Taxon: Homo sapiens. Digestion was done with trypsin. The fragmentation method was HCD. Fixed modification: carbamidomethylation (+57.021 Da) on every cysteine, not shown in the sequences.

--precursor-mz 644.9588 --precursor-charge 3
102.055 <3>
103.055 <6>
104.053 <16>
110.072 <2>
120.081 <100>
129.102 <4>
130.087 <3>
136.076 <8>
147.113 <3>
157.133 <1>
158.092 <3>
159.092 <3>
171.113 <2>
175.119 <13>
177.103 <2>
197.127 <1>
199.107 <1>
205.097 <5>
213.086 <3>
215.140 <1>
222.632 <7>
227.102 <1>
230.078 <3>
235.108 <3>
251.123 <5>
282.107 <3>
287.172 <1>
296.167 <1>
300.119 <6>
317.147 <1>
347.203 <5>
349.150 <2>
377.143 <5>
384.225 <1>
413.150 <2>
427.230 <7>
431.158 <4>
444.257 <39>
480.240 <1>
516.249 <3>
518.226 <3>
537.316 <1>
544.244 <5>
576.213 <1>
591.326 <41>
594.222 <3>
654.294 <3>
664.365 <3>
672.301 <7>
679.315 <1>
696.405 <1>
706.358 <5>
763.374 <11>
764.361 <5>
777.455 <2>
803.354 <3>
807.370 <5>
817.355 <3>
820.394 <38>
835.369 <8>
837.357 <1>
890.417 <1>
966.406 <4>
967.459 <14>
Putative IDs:
1. YPDSMLGAMFGGDFPTAR (0.99)
PTMs: none
Calculated mass: 1931.8546 Da
Precursor error: -0.0 ppm
Intensity explained: 82%
Cleavages seen: 10 of 17
Organism: Homo sapiens
Assignments: 104.053 (immonium M), 120.081 (immonium F), 136.076 (immonium Y), 158.092 (y1-NH3+), 171.113 (int LG), 175.119 (y1+), 177.103 (int FG-CO), 199.107 (int PT), 205.097 (int FG), 213.086 (int PD), 222.632 (y4++), 230.078 (int GGD), 282.107 (int PDS-H2O), 296.167 (y5++), 300.119 (int PDS), 347.203 (y3+), 377.143 (int FGGD), 427.230 (y4-NH3+), 431.158 (int PDSM), 444.257 (y4+), 544.244 (int PDSML), 576.213 (b5-H2O+), 591.326 (y5+), 594.222 (b5+), 706.358 (y6+), 763.374 (y7+), 807.370 (a8+), 817.355 (b8-H2O+), 820.394 (y8+), 835.369 (b8+), 966.406 (b9+), 967.459 (y9+)